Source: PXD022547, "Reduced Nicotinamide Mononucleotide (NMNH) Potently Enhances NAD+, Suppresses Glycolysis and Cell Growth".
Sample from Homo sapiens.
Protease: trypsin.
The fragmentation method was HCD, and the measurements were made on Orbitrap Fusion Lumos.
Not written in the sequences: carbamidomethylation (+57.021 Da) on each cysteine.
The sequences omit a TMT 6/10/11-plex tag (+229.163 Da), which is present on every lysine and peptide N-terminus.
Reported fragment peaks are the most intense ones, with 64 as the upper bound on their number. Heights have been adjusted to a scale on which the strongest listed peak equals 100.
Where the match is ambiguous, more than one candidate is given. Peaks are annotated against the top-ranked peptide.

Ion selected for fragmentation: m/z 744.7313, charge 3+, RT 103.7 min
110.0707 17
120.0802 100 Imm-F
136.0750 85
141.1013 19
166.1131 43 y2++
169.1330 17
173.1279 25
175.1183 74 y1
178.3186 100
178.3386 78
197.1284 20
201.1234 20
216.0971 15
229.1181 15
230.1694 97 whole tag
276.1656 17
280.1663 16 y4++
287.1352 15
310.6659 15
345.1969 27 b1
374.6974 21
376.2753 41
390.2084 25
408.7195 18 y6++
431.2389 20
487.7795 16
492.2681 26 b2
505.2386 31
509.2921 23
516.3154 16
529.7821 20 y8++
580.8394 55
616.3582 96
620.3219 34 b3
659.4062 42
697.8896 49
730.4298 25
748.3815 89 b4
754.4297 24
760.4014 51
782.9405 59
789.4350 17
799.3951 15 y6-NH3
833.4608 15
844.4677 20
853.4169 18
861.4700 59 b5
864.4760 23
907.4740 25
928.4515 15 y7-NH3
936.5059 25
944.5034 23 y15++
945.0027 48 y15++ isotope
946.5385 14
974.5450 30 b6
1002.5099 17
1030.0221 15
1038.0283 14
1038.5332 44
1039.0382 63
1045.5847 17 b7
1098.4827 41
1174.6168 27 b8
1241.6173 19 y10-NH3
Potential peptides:
1) DFQQLLAELEQEVERR (99%)
Modifications: only the fixed ones
Chemical formula: C94[13C]4H159N26[15N]O32
Monoisotopic mass: 2231.1749 Da
Error: -1.3 ppm
Explained intensity: 36%
Cleavages seen: 12 of 15
Protein match: 2-oxoglutarate and iron-dependent oxygenase domain-containing protein 2 (OGFOD2, Q6N063)
Protein positions: 56-71
Observed mass: 2231.172 Da
Order not shown by the fragments: L9-E10, Q11-E12, V13-E14